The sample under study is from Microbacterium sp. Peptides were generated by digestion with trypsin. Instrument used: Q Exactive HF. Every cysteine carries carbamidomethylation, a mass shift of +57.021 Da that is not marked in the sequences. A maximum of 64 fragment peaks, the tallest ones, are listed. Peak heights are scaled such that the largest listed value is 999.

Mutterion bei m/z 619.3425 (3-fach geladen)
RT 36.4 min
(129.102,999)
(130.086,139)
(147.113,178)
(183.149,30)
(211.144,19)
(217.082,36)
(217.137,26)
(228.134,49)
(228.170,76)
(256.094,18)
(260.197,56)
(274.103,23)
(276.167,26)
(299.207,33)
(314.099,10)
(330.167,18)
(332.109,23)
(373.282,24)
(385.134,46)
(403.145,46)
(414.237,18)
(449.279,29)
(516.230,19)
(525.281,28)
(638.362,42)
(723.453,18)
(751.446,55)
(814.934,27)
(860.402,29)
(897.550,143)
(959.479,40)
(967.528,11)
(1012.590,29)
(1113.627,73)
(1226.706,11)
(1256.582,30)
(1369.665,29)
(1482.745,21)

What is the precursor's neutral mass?
1855.006 Da, where the mass equals 3 times (m/z − 1.00728).

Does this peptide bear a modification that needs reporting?
The answer is no.

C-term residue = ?
Lysine, written K.

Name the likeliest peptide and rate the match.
{"VKADSEITDPARAELLK": "near certain"}

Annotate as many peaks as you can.
y1-H2O	129.102
y1-NH3	130.086
y1	147.113
b2-NH3	211.144
b2	228.170
int. ADS-H2O	256.094
y2	260.197
int. ADS	274.103
b3	299.207
int. DSE-H2O	314.099
int. SEI	330.167
int. DSE	332.109
y3	373.282
int. ADSE	403.145
b4	414.237
y8++	449.279
int. PARAE	525.281
int. PARAEL	638.362
y15++	814.934
y8	897.550
b9	959.479
y9	1012.590
y10	1113.627
y11	1226.706

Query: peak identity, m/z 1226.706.
The signal at m/z 1226.706 is annotated y11: the last 11 residues (ITDPARAELLK), charge 1+.